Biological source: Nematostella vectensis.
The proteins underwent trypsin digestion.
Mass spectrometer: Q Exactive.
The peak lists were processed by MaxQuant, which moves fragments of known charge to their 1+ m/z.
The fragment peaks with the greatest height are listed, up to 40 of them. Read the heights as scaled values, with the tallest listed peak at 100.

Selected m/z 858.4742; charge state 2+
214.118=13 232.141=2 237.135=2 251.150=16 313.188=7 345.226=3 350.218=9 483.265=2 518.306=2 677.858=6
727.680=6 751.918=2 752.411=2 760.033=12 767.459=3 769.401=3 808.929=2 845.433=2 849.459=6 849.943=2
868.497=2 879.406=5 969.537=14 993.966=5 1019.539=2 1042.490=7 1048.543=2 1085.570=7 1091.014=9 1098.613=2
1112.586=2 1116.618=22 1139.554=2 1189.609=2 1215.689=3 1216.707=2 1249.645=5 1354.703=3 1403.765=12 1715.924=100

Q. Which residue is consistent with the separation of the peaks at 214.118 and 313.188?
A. The difference is 99.070, which corresponds to valine (V), residue mass 99.068.

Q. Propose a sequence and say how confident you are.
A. VNVSTVFTTHATLLGR, probability 0.99

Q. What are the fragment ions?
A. 232.141 (y2), 345.226 (y3), 767.459 (y7), 868.497 (y8), 969.537 (y9), 1116.618 (y10), 1215.689 (y11), 1403.765 (y13), 751.918 (y14++), 808.929 (y15++), 214.118 (b2), 313.188 (b3), 1098.613 (y10-H2O), 483.265 (b5-H2O), 1354.703 (b13-NH3), 677.858 (b13-NH3++), 849.459 (parent-H2O++)

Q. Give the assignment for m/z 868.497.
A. m/z 868.497 is due to y8, that is, the last 8 residues (THATLLGR), charge 1+.

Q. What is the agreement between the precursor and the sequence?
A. A theoretical m/z of 858.4756 puts the error at -1.6 ppm.